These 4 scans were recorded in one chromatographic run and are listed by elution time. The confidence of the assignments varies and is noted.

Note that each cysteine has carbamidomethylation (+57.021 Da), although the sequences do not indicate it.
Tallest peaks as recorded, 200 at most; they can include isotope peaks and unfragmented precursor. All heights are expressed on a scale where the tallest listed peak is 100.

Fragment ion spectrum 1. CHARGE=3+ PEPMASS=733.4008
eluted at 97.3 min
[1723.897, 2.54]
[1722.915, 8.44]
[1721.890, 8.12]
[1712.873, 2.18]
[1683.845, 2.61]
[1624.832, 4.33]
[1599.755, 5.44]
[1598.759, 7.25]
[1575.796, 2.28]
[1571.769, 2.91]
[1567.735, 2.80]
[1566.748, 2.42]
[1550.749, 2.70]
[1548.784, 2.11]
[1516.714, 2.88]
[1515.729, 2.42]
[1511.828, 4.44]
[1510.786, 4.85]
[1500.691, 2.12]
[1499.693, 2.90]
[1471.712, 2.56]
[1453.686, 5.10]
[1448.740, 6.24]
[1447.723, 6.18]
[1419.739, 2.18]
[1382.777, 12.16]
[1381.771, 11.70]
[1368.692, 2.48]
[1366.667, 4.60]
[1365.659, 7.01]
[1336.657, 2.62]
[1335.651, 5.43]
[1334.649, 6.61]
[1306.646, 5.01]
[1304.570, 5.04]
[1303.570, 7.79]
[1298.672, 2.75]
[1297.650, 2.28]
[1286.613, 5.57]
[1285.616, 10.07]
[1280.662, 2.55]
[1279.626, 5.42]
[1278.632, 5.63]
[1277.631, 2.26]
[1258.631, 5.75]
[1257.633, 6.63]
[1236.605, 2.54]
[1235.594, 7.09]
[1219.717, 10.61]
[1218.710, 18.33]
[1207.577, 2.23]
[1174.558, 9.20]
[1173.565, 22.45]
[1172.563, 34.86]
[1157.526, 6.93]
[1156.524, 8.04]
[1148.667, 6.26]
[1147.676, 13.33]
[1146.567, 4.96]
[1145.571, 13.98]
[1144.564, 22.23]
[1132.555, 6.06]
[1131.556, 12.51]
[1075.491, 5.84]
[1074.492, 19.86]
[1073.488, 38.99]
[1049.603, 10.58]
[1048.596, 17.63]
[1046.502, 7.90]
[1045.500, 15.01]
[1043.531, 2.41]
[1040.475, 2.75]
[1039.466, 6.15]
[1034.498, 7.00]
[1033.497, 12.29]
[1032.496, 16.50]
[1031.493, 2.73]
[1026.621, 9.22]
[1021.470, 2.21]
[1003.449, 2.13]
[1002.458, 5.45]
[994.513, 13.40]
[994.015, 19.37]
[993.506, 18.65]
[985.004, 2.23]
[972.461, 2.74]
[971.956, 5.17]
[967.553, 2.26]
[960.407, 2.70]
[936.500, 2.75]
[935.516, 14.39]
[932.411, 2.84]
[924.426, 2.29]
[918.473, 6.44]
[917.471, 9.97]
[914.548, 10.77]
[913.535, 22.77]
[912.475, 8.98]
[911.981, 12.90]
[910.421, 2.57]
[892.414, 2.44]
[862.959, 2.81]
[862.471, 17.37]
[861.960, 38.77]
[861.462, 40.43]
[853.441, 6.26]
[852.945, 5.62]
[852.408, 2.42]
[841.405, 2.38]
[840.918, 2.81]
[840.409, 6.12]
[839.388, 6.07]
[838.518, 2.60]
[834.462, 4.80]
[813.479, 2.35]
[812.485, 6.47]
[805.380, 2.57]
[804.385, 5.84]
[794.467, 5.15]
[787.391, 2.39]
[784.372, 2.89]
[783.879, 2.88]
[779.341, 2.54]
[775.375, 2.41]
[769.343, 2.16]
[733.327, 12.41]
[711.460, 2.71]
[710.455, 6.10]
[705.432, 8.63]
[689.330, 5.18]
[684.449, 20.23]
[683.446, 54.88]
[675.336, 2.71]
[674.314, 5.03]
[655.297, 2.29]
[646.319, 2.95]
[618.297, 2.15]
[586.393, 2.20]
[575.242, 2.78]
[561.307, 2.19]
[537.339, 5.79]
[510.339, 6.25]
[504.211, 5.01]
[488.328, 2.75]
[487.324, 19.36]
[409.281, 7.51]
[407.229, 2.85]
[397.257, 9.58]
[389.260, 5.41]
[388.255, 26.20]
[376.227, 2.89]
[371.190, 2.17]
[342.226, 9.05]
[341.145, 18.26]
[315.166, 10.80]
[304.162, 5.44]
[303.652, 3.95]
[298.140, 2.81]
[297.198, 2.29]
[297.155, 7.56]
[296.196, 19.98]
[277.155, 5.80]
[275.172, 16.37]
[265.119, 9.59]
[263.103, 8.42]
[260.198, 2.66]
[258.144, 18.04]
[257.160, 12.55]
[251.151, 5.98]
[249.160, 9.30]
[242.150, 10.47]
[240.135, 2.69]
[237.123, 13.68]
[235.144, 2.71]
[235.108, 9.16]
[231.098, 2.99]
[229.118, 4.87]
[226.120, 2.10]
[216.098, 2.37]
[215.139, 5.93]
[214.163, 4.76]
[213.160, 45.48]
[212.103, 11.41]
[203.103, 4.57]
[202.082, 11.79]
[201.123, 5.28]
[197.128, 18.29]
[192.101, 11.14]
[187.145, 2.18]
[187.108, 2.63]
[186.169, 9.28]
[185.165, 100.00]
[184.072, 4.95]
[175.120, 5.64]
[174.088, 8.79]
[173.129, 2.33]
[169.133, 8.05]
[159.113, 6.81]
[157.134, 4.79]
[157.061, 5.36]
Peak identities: 275.172 y2 +QK, 388.255 y3 +L, 487.324 y4 +V, 586.393 y5 +V, 683.446 y6 +P, 342.226 y6^2+, 834.462 y7 +E(na), 935.516 y8 +T, 1048.596 y9 +L, 1147.676 y10 +V, 1218.710 y11 +A, 1381.771 y12 +Y, 1510.786 y13 +E, 1624.832 y14 +N, 1721.890 y15 +P, 861.462 y15^2+, 911.981 y16^2+ +T, 993.506 y17^2+ +Y, 213.160 b2 +IV, 376.227 b3 +Y, 1515.729 b13, 257.160 y2-H2O, 258.144 y2-NH3, 852.945 y15-NH3^2+, 985.004 y17-NH3^2+, 185.165 a2, 169.133 internal PV-CO, 187.145 internal LT-CO, 197.128 internal PV, 212.103 internal PN, 215.139 internal LT, 235.108 internal YA, 237.123 internal YT-CO, 242.150 internal LQ, 265.119 internal YT, 296.196 internal PVV, 341.145 internal PNE, 409.281 internal PVVL, 504.211 internal PNEY, 537.339 internal PVVLQ, 575.242 internal PNEYA, 674.314 internal PNEYAV, 186.169 a2 isotope, 214.163 b2 isotope, 297.198 internal PVV isotope, 389.260 y3 isotope, 488.328 y4 isotope, 684.449 y6 isotope, 853.441 y15-NH3^2+ isotope, 861.960 y15^2+ isotope, 912.475 y16^2+ isotope, 994.015 y17^2+ isotope, 994.513 y17^2+ 2nd isotope, 1049.603 y9 isotope, 1219.717 y11 isotope, 1382.777 y12 isotope
Proposed peptide: IVYTPNEYAVLTEPVVLQK and a sodium ion in place of a proton (+21.982 Da), position not fixed by the fragments
Reliability: fairly high, 90%
Not ruled out: nothing close

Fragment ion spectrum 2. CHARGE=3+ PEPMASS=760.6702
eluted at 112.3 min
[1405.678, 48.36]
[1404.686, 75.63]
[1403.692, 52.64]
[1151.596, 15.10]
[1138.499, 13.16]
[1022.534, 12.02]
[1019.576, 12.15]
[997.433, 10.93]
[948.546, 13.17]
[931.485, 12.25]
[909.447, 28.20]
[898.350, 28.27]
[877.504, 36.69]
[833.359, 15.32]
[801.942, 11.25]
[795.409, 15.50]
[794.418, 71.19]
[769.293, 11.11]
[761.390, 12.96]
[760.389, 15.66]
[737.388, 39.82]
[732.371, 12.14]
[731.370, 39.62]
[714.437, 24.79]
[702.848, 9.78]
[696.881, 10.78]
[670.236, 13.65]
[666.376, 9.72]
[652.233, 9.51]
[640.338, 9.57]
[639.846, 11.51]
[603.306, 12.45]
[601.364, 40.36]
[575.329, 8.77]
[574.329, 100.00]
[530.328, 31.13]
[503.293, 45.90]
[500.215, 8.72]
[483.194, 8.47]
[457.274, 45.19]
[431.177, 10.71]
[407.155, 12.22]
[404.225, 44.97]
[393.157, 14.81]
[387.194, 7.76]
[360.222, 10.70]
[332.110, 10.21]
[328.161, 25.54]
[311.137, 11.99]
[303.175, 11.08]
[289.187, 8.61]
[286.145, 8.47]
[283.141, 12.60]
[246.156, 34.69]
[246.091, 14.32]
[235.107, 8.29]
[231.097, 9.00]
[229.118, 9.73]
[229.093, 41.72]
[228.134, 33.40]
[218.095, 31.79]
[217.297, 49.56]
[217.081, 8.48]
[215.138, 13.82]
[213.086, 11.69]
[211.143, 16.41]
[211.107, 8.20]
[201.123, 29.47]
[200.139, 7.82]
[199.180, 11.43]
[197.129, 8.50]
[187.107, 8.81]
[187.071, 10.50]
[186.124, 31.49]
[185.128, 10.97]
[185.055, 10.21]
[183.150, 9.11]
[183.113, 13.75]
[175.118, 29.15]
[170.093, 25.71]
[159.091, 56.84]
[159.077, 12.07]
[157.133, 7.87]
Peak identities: 175.118 y1 +R, 246.156 y2 +A, 303.175 y3 +G, 404.225 y4 +T, 503.293 y5 +V, 574.329 y6 +A, 737.388 y7 +Y, 794.418 y8 +G, 187.071 b2 +N(deam)A, 500.215 b5 +QGQ, 833.359 b7 +WF, 286.145 y3-NH3, 387.194 y4-NH3, 159.077 a2, 159.091 imm(W), 575.329 y6 isotope
Proposed peptide: N(deam)AQGQWFYFDNNGYAVTGAR
Reliability: low, 60%
Not ruled out: NAQGQWFYFDNN(deam)GYAVTGAR (very low, 30%)
Positional isomers that this scan does not fully resolve.

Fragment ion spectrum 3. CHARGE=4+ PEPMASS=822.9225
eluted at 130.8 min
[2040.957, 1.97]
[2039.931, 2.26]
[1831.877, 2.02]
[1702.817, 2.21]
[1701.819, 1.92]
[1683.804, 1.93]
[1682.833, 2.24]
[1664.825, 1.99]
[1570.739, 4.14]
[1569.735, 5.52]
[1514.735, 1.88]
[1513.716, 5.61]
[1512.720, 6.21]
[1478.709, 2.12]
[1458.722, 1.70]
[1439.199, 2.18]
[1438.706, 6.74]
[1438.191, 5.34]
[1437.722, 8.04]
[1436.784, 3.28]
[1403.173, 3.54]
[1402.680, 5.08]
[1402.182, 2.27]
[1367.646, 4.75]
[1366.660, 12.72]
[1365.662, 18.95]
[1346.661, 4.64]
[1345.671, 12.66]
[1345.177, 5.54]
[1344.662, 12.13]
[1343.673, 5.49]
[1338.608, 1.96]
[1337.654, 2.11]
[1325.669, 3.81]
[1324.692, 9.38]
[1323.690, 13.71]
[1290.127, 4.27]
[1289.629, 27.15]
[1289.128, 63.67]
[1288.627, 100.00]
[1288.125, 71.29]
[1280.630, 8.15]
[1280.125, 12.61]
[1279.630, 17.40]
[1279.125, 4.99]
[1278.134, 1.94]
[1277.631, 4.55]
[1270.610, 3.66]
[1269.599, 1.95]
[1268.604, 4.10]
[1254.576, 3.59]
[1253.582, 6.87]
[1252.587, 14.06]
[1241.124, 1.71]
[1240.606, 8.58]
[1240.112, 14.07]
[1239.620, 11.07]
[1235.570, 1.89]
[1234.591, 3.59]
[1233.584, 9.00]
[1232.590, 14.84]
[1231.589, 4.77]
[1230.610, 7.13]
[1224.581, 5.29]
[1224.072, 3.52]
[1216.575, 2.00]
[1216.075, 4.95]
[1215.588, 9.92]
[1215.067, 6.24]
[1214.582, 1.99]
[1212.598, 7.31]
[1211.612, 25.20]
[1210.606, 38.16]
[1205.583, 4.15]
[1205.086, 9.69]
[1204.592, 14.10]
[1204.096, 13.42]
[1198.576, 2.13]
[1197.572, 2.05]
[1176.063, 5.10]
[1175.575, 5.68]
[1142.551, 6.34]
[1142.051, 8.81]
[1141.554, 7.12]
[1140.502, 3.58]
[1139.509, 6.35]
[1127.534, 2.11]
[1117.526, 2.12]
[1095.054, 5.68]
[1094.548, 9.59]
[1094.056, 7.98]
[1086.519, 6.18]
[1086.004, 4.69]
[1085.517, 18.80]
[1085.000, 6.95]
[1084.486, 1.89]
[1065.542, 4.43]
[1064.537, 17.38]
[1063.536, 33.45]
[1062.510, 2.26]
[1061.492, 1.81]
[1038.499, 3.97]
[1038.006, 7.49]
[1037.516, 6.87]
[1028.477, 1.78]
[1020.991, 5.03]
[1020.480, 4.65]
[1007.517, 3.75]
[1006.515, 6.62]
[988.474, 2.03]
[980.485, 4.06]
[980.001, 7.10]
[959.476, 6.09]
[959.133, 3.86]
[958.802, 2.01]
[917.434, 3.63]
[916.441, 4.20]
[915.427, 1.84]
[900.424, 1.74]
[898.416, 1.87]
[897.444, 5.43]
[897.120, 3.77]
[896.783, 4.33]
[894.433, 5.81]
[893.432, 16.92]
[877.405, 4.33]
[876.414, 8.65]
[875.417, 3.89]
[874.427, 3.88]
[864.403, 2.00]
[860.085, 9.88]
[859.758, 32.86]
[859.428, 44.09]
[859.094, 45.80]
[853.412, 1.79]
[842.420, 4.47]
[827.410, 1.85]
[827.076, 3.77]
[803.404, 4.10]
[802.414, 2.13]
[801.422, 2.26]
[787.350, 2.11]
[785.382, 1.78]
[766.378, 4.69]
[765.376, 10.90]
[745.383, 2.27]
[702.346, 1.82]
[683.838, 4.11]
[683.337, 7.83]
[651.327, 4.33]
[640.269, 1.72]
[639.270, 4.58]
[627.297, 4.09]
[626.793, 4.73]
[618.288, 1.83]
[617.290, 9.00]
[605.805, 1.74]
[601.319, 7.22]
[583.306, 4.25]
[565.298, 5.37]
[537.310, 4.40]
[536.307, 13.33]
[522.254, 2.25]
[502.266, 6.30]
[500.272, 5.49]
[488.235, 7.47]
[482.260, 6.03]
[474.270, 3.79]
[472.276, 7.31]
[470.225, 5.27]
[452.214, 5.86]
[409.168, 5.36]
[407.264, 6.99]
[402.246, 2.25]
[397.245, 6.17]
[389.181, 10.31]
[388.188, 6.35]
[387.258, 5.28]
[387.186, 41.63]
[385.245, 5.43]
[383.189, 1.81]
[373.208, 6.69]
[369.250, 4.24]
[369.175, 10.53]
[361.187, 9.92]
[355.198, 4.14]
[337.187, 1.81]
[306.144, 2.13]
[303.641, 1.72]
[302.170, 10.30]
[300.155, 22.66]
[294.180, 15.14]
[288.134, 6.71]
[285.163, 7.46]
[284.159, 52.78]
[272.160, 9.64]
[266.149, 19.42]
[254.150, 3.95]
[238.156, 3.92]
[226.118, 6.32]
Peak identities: 294.180 y2 +FK, 407.264 y3 +L, 536.307 y4 +E, 651.327 y5 +D, 765.376 y6 +N, 383.189 y6^2+, 893.432 y7 +Q, 1006.515 y8 +I, 1063.536 y9 +G, 1210.606 y10 +F, 605.805 y10^2+, 1323.690 y11 +I, 1436.784 y12 +L, 1701.819 y14 +NE(na), 980.001 y16^2+ +KE, 1037.516 y17^2+ +D, 1094.056 y18^2+ +I, 1175.575 y19^2+ +Y, 1204.096 y20^2+ +G, 1239.620 y21^2+ +A, 1288.125 y22^2+ +P, 859.094 y22^3+, 1344.662 y23^2+ +I, 896.783 y23^3+, 1402.182 y24^2+ +D, 1437.722 y25^2+ +A, 958.802 y25^3+, 302.170 b3 +ITS, 601.319 b6 +IAD, 875.417 y7-H2O, 876.414 y7-NH3, 1683.804 y14-H2O, 1085.517 y18-NH3^2+, 1230.610 y21-H2O^2+, 1279.125 y22-H2O^2+, 1279.630 y22-NH3^2+, 284.159 b3-H2O, 397.245 b4-H2O, 583.306 b6-H2O, 842.420 b16-H2O^2+, 226.118 internal PAG, 254.150 internal SIA-H2O, 272.160 internal SIA, 300.155 internal IAD, 373.208 internal TSIA, 387.186 internal SIAD, 389.181 internal PAGY, 502.266 internal PAGYI, 617.290 internal PAGYID, 285.163 b3-H2O isotope, 388.188 internal SIAD isotope, 537.310 y4 isotope, 618.288 internal PAGYID isotope, 766.378 y6 isotope, 859.428 y22^3+ isotope, 859.758 y22^3+ 2nd isotope, 860.085 y22^3+ 3rd isotope, 894.433 y7 isotope, 897.120 y23^3+ isotope, 959.133 y25^3+ isotope, 959.476 y25^3+ 2nd isotope, 1007.517 y8 isotope, 1064.537 y9 isotope, 1065.542 y9 2nd isotope, 1094.548 y18^2+ isotope, 1095.054 y18^2+ 2nd isotope, 1204.592 y20^2+ isotope, 1205.086 y20^2+ 2nd isotope, 1205.583 y20^2+ 3rd isotope, 1211.612 y10 isotope, 1240.112 y21^2+ isotope, 1240.606 y21^2+ 2nd isotope, 1280.125 y22-NH3^2+ isotope, 1280.630 y22-NH3^2+ 2nd isotope, 1288.627 y22^2+ isotope, 1289.128 y22^2+ 2nd isotope, 1289.629 y22^2+ 3rd isotope, 1324.692 y11 isotope, 1402.680 y24^2+ isotope, 1403.173 y24^2+ 2nd isotope, 1702.817 y14 isotope
Proposed peptide: ITSIADIPAGYIDKENELIFGIQNDELFK and a sodium ion in place of a proton (+21.982 Da), position not fixed by the fragments
Reliability: fairly high, 90%
Not ruled out: nothing close

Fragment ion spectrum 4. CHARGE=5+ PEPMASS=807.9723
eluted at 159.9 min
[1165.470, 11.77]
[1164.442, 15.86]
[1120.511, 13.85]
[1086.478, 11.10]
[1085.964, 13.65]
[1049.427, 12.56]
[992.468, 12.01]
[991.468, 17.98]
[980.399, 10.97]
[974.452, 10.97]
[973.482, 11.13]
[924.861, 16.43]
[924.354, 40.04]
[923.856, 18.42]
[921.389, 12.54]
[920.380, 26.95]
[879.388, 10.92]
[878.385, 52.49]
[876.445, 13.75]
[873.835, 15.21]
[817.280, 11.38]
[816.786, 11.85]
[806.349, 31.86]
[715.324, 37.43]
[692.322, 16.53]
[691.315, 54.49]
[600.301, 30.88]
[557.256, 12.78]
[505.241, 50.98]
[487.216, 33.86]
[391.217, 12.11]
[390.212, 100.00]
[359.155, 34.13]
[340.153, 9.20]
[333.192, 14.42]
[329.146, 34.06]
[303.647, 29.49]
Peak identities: 333.192 y2 +WK, 390.212 y3 +G, 505.241 y4 +D, 691.315 y5 +W, 806.349 y6 +D, 920.380 y7 +N, 1049.427 y8 +E, 1164.442 y9 +D, 816.786 y13^2+, 923.856 y15^2+ +TI, 980.399 y16^2+ +I, 359.155 b4, 487.216 b5 +Q, 600.301 b6 +I, 715.324 b7 +D, 878.385 b8 +Y, 991.468 b9 +I, 1120.511 b10 +E, 974.452 b9-NH3, 973.482 b17-H2O^2+, 329.146 internal AEQ, 391.217 y3 isotope, 692.322 y5 isotope, 817.280 y13^2+ isotope, 879.388 b8 isotope, 921.389 y7 isotope, 924.354 y15^2+ isotope, 924.861 y15^2+ 2nd isotope, 992.468 b9 isotope
Proposed peptide: SAAEQIDYIEELVNKYPIITIEDAMDENDWDGWK with a sodium ion in place of a proton (+21.982 Da) (unlocalised)
Reliability: fairly high, 90%
Not ruled out: nothing close

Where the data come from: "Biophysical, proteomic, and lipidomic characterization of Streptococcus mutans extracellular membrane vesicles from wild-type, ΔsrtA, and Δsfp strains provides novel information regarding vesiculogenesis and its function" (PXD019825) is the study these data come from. Species: Streptococcus mutans serotype C. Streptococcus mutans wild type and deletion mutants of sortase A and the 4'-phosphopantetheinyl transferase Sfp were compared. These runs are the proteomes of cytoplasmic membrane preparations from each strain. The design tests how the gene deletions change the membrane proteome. Sample details: material: cytoplasmic membrane; medium: Terleckyj defined medium; genotype: srtA deletion. Digest: trypsin. Source instrument: Q Exactive HF.